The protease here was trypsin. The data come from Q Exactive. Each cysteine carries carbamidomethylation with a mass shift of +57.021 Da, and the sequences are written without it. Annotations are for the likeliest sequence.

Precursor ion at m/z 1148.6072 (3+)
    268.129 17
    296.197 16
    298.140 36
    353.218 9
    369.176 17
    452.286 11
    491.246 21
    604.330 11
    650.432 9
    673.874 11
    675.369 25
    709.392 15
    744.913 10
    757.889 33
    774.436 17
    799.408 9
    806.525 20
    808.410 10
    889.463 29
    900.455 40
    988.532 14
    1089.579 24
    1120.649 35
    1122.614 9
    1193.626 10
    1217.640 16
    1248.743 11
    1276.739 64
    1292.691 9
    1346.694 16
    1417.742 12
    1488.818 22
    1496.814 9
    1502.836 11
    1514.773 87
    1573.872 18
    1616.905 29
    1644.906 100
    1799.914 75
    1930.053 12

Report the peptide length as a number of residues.
The peptide is 35 residues long.

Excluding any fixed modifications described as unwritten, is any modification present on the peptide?
Nope.

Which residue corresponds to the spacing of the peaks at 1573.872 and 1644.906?
gap=71.034; residue=alanine (A); residue mass=71.037

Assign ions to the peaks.
491.246 is y(5)+ | 604.330 is y(6)+ | 675.369 is y(7)+ | 774.436 is y(8)+ | 889.463 is y(9)+ | 988.532 is y(10)+ | 1089.579 is y(11)+ | 1217.640 is y(12)+ | 1346.694 is y(13)+ | 1514.773 is y(15)+ | 757.889 is y(15)++ | 808.410 is y(16)++ | 1799.914 is y(18)+ | 900.455 is y(18)++ | 353.218 is b(4)+ | 452.286 is b(5)+ | 806.525 is b(8)+ | 1276.739 is b(13)+ | 1502.836 is b(15)+ | 1573.872 is b(16)+ | 1644.906 is b(17)+ | 1930.053 is b(20)+ | 799.408 is y(16)-H2O++ | 1248.743 is a(13)+ | 1616.905 is a(17)+ | 296.197 is internal VPV | 298.140 is internal APE | 369.176 is internal APEA | 650.432 is internal PVVVVR

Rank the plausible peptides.
  GVPVVVVRPNSTAPEAAPSTPAEQTVDVAISDAAK | very high

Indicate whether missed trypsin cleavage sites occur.
Count: 0.